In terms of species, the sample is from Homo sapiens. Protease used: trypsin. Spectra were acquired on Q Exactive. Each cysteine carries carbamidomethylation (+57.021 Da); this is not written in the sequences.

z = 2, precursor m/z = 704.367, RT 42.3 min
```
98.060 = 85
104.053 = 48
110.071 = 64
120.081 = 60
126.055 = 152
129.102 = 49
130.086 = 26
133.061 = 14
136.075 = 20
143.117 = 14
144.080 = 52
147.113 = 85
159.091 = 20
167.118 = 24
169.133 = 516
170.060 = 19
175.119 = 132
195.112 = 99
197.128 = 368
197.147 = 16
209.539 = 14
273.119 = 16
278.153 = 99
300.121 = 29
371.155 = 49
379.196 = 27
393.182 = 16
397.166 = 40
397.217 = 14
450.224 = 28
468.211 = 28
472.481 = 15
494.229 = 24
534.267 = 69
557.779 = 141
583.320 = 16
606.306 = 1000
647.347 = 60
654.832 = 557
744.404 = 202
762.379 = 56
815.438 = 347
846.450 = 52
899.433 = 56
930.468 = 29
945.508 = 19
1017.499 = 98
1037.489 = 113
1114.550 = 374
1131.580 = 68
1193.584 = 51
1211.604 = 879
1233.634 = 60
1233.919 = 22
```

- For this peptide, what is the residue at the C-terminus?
  It is arginine (R).

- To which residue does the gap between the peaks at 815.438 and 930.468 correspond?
  A gap of 115.030 fits aspartate (D), residue mass 115.027.

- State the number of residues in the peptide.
  13 residues long.

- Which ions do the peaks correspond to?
  y1 at 175.119; y4 at 534.267; y5 at 647.347; y6 at 744.404; y7 at 815.438; y8 at 930.468; y9 at 1017.499; y10 at 1114.550; y10^2+ at 557.779; y11 at 1211.604; y11^2+ at 606.306; y12^2+ at 654.832; b2 at 197.128; y2-NH3 at 273.119; y11-H2O at 1193.584; a2 at 169.133; PP-CO internal at 167.118; PP internal at 195.112; PSD internal at 300.121; PSDA internal at 371.155; PPPS internal at 379.196; PPSDA internal at 468.211; imm F at 120.081

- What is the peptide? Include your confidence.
  VPPPSDAPLPFDR 0.99

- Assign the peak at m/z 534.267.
  m/z 534.267: y4, the last 4 residues (PFDR), charge 1+.